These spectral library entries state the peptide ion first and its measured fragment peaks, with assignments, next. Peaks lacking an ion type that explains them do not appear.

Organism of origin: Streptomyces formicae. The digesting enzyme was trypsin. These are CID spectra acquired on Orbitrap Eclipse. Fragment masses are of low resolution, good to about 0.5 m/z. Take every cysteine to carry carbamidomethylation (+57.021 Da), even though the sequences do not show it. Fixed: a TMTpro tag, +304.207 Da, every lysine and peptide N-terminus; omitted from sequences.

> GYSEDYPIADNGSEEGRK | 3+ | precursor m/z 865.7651
451.32 12 y1
525.29 9 b2
590.76 96 y8^2
664.48 13 y3
684.01 12 y10^2
741.36 13 b4
789.32 50 y12^2
856.43 100 b5
857.30 44 b5 13C
870.40 9 y13^2
928.42 13 y14^2
1019.46 43 b6
1020.35 33 b6 13C
1036.36 14 y16^2
1117.56 10 y17^2
1180.62 28 y8
1229.56 10 b8
1366.65 18 y10
1367.82 17 y10 13C
1415.60 49 b10
1416.66 48 b10 13C
1576.83 15 y12
1739.88 11 y13
Match confidence: 99%